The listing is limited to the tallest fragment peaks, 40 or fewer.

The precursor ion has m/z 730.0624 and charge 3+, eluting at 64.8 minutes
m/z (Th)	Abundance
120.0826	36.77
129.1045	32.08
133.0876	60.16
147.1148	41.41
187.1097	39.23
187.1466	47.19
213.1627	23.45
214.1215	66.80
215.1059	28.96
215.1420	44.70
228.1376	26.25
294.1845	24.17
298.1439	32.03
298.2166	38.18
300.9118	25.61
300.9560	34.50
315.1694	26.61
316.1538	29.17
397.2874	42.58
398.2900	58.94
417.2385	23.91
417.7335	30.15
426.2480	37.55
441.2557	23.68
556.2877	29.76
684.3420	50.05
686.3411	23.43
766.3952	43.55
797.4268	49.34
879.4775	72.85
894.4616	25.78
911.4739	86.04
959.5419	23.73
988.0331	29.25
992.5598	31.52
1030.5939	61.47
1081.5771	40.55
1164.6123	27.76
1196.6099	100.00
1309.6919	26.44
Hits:
#1 VNTISHNILN(+0.98)GLNLQDFFK | 99%
Mods: deamidation on N10
Elemental formula: C99H154N26O30
Calculated mass: 2187.1324 Da
Precursor mass error: +15.0 ppm
Share of listed intensity explained: 62%
Backbone bonds with an ion: 14 of 18
From protein: Peptidoglycan binding domain protein (BN424_mp0035, A0A1Z5AWZ2)
Residues: 249-267
Measured neutral mass: 2187.165 Da
Fragment matches:
120.0826 F immonium
129.1045 y1-H2O
147.1148 y1
187.1466 int(TI-CO)
214.1215 b2
215.1420 int(TI)
228.1376 int(NI)
294.1845 y2
298.1439 b3-NH3
315.1694 b3
441.2557 y3
556.2877 y4
684.3420 y5
766.3952 b7
797.4268 y6
879.4775 b8
911.4739 y7
988.0331 y17 2+
992.5598 b9
1081.5771 y9
1164.6123 b11
1196.6099 y10
1309.6919 y11

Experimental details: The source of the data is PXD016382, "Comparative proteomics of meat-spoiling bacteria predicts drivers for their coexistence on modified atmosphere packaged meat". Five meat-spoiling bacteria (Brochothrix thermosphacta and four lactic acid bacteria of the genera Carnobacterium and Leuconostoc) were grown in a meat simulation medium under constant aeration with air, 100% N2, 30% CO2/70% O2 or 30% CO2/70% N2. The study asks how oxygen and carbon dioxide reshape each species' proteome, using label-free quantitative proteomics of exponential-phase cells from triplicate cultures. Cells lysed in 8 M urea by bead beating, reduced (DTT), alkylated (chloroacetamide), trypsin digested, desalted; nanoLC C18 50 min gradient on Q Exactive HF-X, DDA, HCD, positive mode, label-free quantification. Sample conditions: material: bacterial cells; medium: meat simulation medium; time: exponential growth phase. Proteolysis: trypsin. Which instrument and fragmentation? Q Exactive HF-X and HCD.